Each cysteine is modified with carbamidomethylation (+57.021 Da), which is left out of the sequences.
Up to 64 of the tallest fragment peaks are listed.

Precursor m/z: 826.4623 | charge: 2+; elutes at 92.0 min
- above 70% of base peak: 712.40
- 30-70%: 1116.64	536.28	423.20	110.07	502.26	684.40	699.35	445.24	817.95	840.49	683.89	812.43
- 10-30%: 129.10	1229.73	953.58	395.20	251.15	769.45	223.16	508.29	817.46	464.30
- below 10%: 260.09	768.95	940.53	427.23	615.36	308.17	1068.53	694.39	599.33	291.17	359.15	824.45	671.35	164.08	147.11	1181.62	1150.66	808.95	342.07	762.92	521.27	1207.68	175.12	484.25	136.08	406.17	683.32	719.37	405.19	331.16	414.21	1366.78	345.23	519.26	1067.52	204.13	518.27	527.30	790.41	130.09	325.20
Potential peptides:
- N[Deamidated]GIHLYLKPLGPGSGK | good, 95%
Chemical formula: C76H122N20O21 | Theoretical neutral mass: 1650.9093 Da | Species: Mus musculus | Observed mass: 1650.910 Da | Order taken from the database: G2-I3, P9-L10, P12-G13
What each peak is: {"y8": 712.40, "y11": 1116.64, "b5": 536.28, "b4": 423.20, "immonium H": 110.07, "y6": 502.26, "y13++ iso1": 684.40, "b6": 699.35, "y5": 445.24, "precursor-NH3++": 817.95, "y9": 840.49, "y13++": 683.89, "b7": 812.43, "y1-H2O": 129.10, "y12": 1229.73, "y10": 953.58, "a4": 395.20, "internal-IH": 251.15, "internal-IH-CO": 223.16, "a5": 508.29, "precursor-H2O++": 817.46, "y15++": 768.95, "b8": 940.53, "y5-H2O": 427.23, "internal-GIH": 308.17, "y8-H2O": 694.39, "y3": 291.17, "a6": 671.35, "y1": 147.11, "b10": 1150.66, "b11": 1207.68, "y6-H2O": 484.25, "immonium Y": 136.08, "b4-NH3": 406.17, "b4-H2O": 405.19, "y4-NH3": 331.16, "internal-HLY": 414.21, "y13": 1366.78, "b5-NH3": 519.26, "y2": 204.13, "b5-H2O": 518.27, "internal-IHLY": 527.30, "y1-NH3": 130.09}

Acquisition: Sample origin: Mus musculus. Experimental condition: genotype: wild type; material: kidney; extract: integral membrane fraction (carbonate-extracted); time: adult. The enzyme used for digestion was trypsin.